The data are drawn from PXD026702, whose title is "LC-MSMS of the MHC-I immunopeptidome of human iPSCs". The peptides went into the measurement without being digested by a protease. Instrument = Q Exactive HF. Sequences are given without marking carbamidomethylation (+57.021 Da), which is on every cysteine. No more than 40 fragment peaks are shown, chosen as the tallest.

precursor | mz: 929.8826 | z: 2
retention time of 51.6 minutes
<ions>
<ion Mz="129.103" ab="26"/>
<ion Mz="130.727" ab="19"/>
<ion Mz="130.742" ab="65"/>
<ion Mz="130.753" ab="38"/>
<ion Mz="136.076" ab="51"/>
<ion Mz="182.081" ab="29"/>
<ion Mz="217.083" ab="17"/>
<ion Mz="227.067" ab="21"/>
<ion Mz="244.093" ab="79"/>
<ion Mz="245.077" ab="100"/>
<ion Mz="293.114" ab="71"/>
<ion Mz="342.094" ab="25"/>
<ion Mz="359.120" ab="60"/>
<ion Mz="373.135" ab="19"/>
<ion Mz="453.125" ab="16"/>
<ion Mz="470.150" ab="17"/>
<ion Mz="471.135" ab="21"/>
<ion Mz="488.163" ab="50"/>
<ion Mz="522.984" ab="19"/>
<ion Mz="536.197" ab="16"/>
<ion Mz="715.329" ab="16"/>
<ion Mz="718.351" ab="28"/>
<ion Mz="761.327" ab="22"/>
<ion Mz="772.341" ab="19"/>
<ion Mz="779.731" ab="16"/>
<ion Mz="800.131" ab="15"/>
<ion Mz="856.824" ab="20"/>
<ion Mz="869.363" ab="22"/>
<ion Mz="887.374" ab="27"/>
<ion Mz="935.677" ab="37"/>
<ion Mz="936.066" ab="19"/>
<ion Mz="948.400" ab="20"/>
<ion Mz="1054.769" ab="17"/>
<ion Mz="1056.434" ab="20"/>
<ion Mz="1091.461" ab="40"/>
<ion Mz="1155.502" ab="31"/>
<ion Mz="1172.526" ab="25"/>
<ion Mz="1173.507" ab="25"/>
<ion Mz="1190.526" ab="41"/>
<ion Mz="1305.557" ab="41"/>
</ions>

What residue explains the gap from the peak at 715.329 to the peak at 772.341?
The difference is 57.012, which corresponds to glycine (G), residue mass 57.021.

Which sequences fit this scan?
1. EDIDKNGDGFVDQDEY, probability 99%

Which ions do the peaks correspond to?
136.076 [immonium Y], 182.081 [y(1)], 217.083 [a(2)], 227.067 [b(2)-H2O], 244.093 [internal-DQ], 245.077 [b(2)], 293.114 [y(2)-H2O], 359.120 [internal-DQD], 373.135 [internal-QDE], 488.163 [internal-DQDE], 536.197 [y(4)-H2O], 715.329 [b(6)], 772.341 [b(7)], 869.363 [b(8)-H2O], 887.374 [b(8)], 1091.461 [b(10)], 1172.526 [b(11)-H2O], 1173.507 [b(11)-NH3], 1190.526 [b(11)], 1305.557 [b(12)]